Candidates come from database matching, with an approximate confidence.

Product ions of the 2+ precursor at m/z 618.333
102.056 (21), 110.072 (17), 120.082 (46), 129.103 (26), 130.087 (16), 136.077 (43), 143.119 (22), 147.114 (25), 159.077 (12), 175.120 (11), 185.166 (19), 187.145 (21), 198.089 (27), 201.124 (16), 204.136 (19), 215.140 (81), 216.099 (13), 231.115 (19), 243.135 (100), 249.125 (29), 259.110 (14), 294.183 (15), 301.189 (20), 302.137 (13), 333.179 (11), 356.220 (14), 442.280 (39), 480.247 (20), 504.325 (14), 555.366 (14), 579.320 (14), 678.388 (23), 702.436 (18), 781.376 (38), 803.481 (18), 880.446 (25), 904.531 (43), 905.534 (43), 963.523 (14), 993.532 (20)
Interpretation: LEIVSDVFEGK, near certain
PTMs: none; Calculated monoisotopic mass: 1234.6445 Da; Matched intensity: 48%; Bond coverage: 8 of 10; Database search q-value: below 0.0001
What each peak is:
102.056  imm(E)
120.082  imm(F)
129.103  y(1)-H2O
130.087  y(1)-NH3
147.114  y(1)
204.136  y(2)
215.140  a(2)
243.135  b(2)
302.137  internal-VSD
333.179  y(3)
356.220  b(3)
480.247  y(4)
579.320  y(5)
781.376  y(7)
880.446  y(8)
993.532  y(9)
Probable second peptide in the scan: ASGITTFIPIGR (2+), giving b(2) 159.077, y(1) 175.120, b(3) 216.099, y(4) 442.280, y(5) 555.366, y(6) 702.436, y(7) 803.481, y(8) 904.531

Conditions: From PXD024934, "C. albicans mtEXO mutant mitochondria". Material from Candida albicans was analysed. Recorded for this sample: material: isolated mitochondria; extract: FASP trypsin digest. Protease for the digest: trypsin. Instrument: LTQ Orbitrap Elite, HCD.